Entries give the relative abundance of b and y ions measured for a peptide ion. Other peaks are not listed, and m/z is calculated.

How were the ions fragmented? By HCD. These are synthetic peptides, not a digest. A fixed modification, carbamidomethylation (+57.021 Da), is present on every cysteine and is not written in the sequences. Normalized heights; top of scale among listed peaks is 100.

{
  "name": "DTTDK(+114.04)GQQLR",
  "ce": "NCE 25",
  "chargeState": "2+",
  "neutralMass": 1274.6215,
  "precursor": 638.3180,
  "mzs": [175.119,217.082,288.203,416.262,422.243,433.157,479.757,530.281,544.320,580.805,601.342,675.294,843.480,860.374,958.506,988.433,1059.554,1101.517],
  "intensities": [26,19,23,27,16,13,16,100,15,38,90,26,35,14,31,10,29,8],
  "annotation": ["y1","b2","y2","y3","y6++","b4","y7++","y8++","y4","y9++","y5","b5","y6","b7","y7","b8","y8","b9"]
}

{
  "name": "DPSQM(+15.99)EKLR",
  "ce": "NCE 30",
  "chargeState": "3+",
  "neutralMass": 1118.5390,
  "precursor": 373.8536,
  "mzs": [175.119,208.653,213.087,273.174,288.203,346.692,410.721,416.298,454.237,502.763,545.341,692.376,907.467],
  "intensities": [30,5,13,3,40,19,12,25,100,13,31,36,5],
  "annotation": ["y1","y3++","b2","y4++","y2","y5++","y6++","y3","y7++","y8++","y4","y5","y7"]
}

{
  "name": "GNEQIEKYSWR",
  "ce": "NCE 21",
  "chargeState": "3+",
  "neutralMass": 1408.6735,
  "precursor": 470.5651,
  "mzs": [172.072,175.119,224.619,301.114,306.150,361.198,370.198,400.201,429.173,434.719,448.230,491.261,542.257,555.291,611.294,619.812,671.299,676.833,739.389,799.394,868.431],
  "intensities": [24,2,3,13,2,14,26,1,2,31,31,56,2,34,35,100,4,2,2,2,2],
  "annotation": ["b2","y1","y3++","b3","y4++","y2","y5++","b7++","b4","y6++","y3","y7++","b5","y8++","y4","y9++","b6","y10++","y5","b7","y6"]
}

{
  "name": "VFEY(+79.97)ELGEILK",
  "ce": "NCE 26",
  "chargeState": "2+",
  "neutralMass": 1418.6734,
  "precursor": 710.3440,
  "mzs": [147.113,247.144,260.197,373.281,376.187,502.324,559.345,587.276,619.216,660.810,672.429,748.259,801.472,861.343,918.365,1044.501,1160.491,1173.544,1273.575,1320.612],
  "intensities": [14,42,14,13,10,6,34,27,7,100,17,6,16,6,2,43,4,71,2,10],
  "annotation": ["y1","b2","y2","y3","b3","y4","y5","y9++","b4","y10++","y6","b5","y7","b6","b7","y8","b9","y9","b10","y10"]
}

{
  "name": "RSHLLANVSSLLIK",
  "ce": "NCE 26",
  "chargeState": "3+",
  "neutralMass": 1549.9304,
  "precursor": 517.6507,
  "mzs": [147.113,191.103,247.645,260.197,304.187,339.706,373.281,380.252,381.199,396.727,437.274,446.262,472.792,486.365,489.778,494.283,529.334,533.294,573.397,589.836,607.367,646.378,660.429,678.405,759.497,792.448,873.540,944.578,1057.662,1178.664],
  "intensities": [12,3,37,9,75,64,5,4,39,100,4,46,3,3,8,53,3,5,14,6,16,7,78,15,20,15,29,36,4,1],
  "annotation": ["y1","b3++","b4++","y2","b5++","b6++","y3","y7++","b3","b7++","y8++","b8++","y9++","y4","b9++","b4","y10++","b10++","y5","b11++","b5","b12++","y6","b6","y7","b7","y8","y9","y10","b11"]
}

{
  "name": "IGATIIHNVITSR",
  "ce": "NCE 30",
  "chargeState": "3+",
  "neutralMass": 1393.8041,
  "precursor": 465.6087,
  "mzs": [171.113,242.150,343.198,363.199,413.730,456.282,470.272,476.283,526.814,575.351,577.338,612.857,641.367,689.394,826.453,939.537,1052.621],
  "intensities": [25,9,22,10,38,3,27,15,15,13,25,24,100,39,55,33,4],
  "annotation": ["b2","b3","b4","y3","y7++","b5","y8++","y4","y9++","y5","y10++","y11++","y12++","y6","y7","y8","y9"]
}

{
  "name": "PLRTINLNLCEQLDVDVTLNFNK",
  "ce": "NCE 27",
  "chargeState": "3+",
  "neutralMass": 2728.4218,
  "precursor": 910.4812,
  "mzs": [147.113,211.144,261.156,408.224,461.777,518.319,522.267,581.377,598.334,635.351,662.856,726.885,736.399,808.504,840.941,904.448,922.547,947.988,950.494,1035.631,1048.046,1049.563,1164.589,1195.662,1235.144,1277.674,1405.732,1534.775],
  "intensities": [19,15,19,11,15,15,22,15,15,22,19,74,41,15,48,22,19,15,70,26,19,33,100,15,22,41,19,15],
  "annotation": ["y1","b2","y2","y3","b8++","b9++","y4","b5","b10++","y5","b11++","b12++","y6","b7","b14++","y15++","b8","b16++","y8","b9","b18++","y9","y10","b10","b21++","y11","y12","y13"]
}